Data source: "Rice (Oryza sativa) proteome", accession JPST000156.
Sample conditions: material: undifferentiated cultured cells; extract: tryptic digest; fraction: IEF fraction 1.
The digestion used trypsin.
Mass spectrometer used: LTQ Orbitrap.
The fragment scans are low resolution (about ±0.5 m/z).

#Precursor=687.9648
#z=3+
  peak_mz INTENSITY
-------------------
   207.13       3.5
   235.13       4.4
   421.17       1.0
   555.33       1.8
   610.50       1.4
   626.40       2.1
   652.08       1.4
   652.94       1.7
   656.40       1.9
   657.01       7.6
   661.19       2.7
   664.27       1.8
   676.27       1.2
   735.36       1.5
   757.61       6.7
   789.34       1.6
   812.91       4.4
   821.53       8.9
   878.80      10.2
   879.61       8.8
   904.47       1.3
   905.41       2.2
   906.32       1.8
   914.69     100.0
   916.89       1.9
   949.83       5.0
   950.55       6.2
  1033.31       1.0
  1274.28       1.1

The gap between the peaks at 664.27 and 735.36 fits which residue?
For a gap of 71.09, the match is alanine (A), with residue mass 71.04.

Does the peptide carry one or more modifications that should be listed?
No modification to report.

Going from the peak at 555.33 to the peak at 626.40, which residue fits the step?
The difference is 71.07, which corresponds to alanine (A), residue mass 71.04.

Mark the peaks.
* 207.13 = a2
* 235.13 = b2
* 421.17 = b4
* 555.33 = y5
* 626.40 = y6
* 664.27 = b6
* 735.36 = b7
* 757.61 = y13++
* 821.53 = y14++
* 878.80 = y15++
* 904.47 = y8
* 905.41 = y16-H2O++
* 914.69 = y16++

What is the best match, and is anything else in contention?
YAADQDAFFEDYAEAHAK
Estimated confidence: secure

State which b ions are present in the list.
b2, b4, b6 and b7.

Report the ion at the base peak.
Ion: y16++. m/z: 914.69. Corresponds to the last 16 residues (ADQDAFFEDYAEAHAK), charge 2+.

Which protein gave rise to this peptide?
Probable L-ascorbate peroxidase 6, chloroplastic/mitochondrial (APX6, P0C0L1), residues 275 to 292; the same sequence is also encoded elsewhere (other genes: 1).

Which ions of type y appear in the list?
y5, y6, y8, y13, y14, y15 and y16.